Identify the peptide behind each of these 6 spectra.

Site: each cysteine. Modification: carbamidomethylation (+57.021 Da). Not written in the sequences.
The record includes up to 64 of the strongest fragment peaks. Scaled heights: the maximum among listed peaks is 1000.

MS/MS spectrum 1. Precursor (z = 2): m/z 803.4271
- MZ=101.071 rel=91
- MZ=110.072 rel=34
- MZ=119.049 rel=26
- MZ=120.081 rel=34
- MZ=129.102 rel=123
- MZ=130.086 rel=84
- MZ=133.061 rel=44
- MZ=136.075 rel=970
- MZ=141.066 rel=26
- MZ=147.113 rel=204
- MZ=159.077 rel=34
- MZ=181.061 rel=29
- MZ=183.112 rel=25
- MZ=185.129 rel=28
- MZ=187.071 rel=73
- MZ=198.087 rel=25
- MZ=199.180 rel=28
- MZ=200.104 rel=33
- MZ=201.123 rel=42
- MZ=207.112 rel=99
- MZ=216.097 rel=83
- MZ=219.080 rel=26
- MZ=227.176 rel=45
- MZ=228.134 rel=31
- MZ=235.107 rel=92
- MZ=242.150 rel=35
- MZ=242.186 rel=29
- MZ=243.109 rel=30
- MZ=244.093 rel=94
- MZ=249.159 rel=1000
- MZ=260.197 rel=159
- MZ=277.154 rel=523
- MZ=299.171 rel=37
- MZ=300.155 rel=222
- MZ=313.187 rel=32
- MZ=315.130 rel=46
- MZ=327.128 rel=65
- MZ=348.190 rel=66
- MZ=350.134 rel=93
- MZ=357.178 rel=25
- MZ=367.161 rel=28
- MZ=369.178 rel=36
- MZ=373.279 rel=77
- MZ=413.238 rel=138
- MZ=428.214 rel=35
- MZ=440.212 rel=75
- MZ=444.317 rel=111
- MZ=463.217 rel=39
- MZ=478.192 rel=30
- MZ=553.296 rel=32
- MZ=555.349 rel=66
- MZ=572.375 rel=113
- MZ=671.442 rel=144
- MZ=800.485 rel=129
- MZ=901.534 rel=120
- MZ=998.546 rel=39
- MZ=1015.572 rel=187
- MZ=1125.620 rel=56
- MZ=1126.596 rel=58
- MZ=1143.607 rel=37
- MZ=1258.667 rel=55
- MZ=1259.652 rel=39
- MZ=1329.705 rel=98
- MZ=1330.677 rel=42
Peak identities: 101.071 is imm(Q); 129.102 is y1-H2O; 130.086 is y1-NH3; 136.075 is imm(Y); 147.113 is y1; 159.077 is int(AD-CO); 185.129 is int(AL); 187.071 is int(AD); 198.087 is int(NT-H2O); 199.180 is int(LL-CO); 200.104 is int(QA); 207.112 is int(YA-CO); 216.097 is int(NT); 227.176 is int(LL); 228.134 is int(VQ); 235.107 is int(YA); 242.186 is y2-H2O; 243.109 is int(QN); 244.093 is int(DQ); 249.159 is a2; 260.197 is y2; 277.154 is b2; 299.171 is int(VQA); 313.187 is int(QAL); 315.130 is int(ADQ); 348.190 is b3; 350.134 is int(YAD); 357.178 is int(EVQ); 373.279 is y3; 428.214 is int(EVQA); 444.317 is y4; 463.217 is b4; 478.192 is int(YADQ); 555.349 is y5-NH3; 572.375 is y5; 671.442 is y6; 800.485 is y7; 901.534 is y8; 998.546 is y9-NH3; 1015.572 is y9; 1125.620 is y10-H2O; 1258.667 is y11; 1329.705 is y12
Best hit: IYADQNTEVQALLK, probability 99%

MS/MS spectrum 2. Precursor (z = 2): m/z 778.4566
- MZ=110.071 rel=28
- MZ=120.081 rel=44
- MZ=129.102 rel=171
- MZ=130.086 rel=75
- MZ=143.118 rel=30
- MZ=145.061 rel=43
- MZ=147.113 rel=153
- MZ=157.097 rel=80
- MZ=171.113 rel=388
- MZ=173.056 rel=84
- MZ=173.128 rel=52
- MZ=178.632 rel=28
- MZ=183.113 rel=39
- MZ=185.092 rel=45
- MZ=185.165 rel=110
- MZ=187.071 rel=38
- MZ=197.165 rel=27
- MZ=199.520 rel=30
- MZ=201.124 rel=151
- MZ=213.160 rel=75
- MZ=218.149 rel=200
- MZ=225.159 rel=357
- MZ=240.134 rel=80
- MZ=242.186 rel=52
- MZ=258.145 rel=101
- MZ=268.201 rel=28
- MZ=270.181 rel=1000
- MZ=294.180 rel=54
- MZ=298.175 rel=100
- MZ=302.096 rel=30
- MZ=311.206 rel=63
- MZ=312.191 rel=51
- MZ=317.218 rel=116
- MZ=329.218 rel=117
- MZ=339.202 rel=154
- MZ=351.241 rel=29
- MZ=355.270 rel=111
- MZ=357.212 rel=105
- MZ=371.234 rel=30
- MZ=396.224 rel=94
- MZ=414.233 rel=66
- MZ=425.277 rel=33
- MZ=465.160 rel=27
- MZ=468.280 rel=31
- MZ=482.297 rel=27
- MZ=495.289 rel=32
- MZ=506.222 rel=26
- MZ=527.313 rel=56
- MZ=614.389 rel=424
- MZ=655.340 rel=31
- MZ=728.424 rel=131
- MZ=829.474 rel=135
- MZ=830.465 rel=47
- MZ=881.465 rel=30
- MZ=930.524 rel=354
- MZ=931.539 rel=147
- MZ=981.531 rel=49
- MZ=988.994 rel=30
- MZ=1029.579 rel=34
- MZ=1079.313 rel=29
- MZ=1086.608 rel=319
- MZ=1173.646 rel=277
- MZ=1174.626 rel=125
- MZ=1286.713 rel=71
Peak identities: 129.102 is y1-H2O; 130.086 is y1-NH3; 143.118 is a2; 145.061 is int(SG); 147.113 is y1; 157.097 is int(GV); 171.113 is b2; 185.092 is int(PS); 185.165 is int(VL-CO); 201.124 is y2-NH3; 213.160 is int(VL); 218.149 is y2; 240.134 is int(LSG-H2O); 242.186 is a3; 258.145 is int(LSG); 270.181 is b3; 298.175 is int(PSL); 317.218 is y3; 357.212 is int(GVLS); 468.280 is int(PSLVA); 527.313 is b6; 614.389 is y6; 728.424 is y7; 829.474 is y8; 930.524 is y9; 1029.579 is y10; 1086.608 is y11; 1173.646 is y12; 1286.713 is y13
Best hit: IGVLSGVTTNPSLVAK, probability 99%

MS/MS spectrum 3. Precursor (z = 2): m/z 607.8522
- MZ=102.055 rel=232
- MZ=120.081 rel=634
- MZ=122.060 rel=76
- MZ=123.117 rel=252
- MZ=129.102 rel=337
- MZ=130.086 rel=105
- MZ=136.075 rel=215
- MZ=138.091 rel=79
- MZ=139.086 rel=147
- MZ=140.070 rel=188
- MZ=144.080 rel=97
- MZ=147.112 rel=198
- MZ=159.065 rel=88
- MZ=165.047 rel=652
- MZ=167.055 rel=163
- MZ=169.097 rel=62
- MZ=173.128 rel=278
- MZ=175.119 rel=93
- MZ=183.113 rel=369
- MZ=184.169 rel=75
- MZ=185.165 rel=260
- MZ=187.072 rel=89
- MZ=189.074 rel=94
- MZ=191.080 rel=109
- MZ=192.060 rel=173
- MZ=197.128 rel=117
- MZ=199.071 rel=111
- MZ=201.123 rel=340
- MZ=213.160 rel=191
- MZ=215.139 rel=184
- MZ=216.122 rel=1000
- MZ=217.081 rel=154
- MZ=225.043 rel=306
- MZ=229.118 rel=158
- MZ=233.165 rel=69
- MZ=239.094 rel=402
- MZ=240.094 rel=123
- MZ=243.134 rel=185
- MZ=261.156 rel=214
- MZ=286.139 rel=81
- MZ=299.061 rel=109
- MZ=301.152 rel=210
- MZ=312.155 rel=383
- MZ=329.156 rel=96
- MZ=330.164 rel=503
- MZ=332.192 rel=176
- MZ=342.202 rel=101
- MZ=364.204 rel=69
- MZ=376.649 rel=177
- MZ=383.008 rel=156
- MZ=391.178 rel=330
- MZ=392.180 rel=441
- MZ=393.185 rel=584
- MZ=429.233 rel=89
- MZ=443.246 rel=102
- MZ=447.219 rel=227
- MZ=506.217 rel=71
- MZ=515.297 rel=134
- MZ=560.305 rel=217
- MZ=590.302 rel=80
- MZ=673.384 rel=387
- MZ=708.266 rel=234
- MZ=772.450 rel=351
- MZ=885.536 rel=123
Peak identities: 102.055 is imm(E); 129.102 is y1-H2O; 130.086 is y1-NH3; 147.112 is y1; 173.128 is a2; 183.113 is b2-H2O; 201.123 is b2; 261.156 is y2; 312.155 is b3-H2O; 330.164 is b3; 332.192 is y3; 342.202 is int(ELV); 429.233 is int(SELV); 443.246 is b4; 447.219 is y4; 560.305 is y5; 673.384 is y6; 772.450 is y7; 885.536 is y8
Best hit: ISELVLIDANK, probability 99%

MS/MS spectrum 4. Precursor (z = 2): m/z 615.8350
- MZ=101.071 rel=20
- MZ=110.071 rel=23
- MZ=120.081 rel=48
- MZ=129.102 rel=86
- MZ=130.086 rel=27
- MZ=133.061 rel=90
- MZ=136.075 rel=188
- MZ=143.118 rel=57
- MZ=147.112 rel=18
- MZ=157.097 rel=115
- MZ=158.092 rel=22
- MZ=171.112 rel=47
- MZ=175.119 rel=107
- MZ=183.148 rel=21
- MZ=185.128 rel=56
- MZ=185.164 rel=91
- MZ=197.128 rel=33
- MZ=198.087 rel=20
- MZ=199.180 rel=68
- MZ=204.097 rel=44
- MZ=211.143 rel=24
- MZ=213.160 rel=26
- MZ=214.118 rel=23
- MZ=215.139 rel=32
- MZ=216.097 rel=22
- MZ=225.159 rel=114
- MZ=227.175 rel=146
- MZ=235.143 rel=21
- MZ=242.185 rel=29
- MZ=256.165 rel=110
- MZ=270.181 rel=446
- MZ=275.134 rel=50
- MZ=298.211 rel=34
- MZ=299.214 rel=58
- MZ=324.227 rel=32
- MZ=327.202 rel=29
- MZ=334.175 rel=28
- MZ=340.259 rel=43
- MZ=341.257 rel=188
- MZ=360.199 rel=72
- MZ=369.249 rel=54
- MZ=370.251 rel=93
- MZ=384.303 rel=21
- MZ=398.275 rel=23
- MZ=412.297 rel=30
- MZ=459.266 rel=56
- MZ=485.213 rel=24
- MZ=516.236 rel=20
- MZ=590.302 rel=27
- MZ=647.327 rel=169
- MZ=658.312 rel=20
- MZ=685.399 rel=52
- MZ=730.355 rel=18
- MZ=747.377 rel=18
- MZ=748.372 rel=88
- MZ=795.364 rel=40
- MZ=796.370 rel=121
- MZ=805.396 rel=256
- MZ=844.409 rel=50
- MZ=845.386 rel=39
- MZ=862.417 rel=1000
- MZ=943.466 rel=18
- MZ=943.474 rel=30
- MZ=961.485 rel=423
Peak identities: 101.071 is imm(Q); 129.102 is a2; 143.118 is int(GI-CO); 157.097 is b2; 158.092 is y1-NH3; 171.112 is int(GI); 175.119 is y1; 185.164 is int(IV-CO); 198.087 is int(GGT-H2O); 213.160 is int(IV); 214.118 is int(VGG); 216.097 is int(GGT); 242.185 is a3; 270.181 is b3; 327.202 is int(GIVG); 360.199 is y3; 369.249 is b4; 459.266 is y4; 590.302 is y5; 647.327 is y6; 748.372 is y7; 805.396 is y8; 844.409 is y9-H2O; 845.386 is y9-NH3; 862.417 is y9; 943.474 is y10-H2O; 961.485 is y10
Best hit: VGIVGGTGMVGQR, probability 99%

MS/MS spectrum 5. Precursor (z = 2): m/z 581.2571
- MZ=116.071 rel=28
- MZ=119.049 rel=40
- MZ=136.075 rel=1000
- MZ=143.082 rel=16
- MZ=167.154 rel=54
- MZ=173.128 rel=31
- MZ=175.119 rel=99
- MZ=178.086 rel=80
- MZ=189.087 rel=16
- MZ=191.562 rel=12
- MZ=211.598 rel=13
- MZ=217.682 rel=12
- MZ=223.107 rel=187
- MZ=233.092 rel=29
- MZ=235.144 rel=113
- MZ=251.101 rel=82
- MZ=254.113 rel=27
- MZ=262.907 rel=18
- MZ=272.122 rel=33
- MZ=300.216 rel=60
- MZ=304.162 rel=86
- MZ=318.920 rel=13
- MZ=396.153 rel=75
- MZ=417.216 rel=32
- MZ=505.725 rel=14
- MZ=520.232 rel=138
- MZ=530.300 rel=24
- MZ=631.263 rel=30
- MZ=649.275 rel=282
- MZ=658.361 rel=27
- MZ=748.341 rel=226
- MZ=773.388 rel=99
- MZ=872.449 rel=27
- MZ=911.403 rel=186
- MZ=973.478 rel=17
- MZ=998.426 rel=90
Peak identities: 136.075 is imm(Y); 175.119 is y1; 223.107 is a2; 233.092 is b2-H2O; 251.101 is b2; 304.162 is y2; 396.153 is b3-H2O; 520.232 is y4; 631.263 is y5-H2O; 649.275 is y5; 748.341 is y6; 911.403 is y7; 998.426 is y8
Best hit: YSYVESEER, probability 99%

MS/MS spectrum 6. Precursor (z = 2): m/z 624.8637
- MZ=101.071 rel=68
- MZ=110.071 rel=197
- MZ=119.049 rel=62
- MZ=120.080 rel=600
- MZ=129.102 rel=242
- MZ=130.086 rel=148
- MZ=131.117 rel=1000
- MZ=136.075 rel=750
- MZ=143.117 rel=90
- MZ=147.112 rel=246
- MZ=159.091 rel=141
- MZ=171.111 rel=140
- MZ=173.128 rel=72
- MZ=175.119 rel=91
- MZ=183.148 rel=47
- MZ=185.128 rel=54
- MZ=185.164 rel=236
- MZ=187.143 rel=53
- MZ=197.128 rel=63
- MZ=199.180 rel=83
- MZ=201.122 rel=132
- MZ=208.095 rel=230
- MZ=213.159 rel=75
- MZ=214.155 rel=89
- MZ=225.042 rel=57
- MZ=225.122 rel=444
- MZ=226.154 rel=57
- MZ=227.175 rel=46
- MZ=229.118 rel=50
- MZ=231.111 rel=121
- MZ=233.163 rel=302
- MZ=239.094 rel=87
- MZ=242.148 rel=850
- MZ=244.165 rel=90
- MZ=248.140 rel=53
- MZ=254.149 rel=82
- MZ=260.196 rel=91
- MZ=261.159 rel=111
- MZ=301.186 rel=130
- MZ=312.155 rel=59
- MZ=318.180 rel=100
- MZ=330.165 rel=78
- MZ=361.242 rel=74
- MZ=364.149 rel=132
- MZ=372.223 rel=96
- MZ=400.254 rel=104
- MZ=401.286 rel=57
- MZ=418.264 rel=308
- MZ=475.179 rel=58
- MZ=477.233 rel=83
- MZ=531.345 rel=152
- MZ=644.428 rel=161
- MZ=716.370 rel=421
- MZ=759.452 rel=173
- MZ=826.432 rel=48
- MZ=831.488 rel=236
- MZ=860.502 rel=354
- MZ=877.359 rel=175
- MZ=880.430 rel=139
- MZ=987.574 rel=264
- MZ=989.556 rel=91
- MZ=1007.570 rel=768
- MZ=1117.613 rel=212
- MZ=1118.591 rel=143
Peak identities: 101.071 is imm(Q); 120.080 is imm(F); 129.102 is y1-H2O; 130.086 is y1-NH3; 143.117 is int(LG-CO); 147.112 is y1; 171.111 is int(LG); 199.180 is int(LL-CO); 201.122 is int(DL-CO); 214.155 is a2; 225.122 is b2-NH3; 227.175 is int(LL); 229.118 is int(DL); 242.148 is b2; 260.196 is y2; 312.155 is int(TDL-H2O); 330.165 is int(TDL); 361.242 is y3; 364.149 is int(FTD); 400.254 is y4-H2O; 418.264 is y4; 477.233 is int(FTDL); 531.345 is y5; 644.428 is y6; 759.452 is y7; 860.502 is y8; 989.556 is y9-H2O; 1007.570 is y9; 1117.613 is y10-H2O; 1118.591 is y10-NH3
Best hit: LQFTDLLGTIK, probability 99%

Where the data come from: For digestion, trypsin was used. Analysis was carried out on Q Exactive. Charge deconvolution was applied to those fragments whose charge was readable.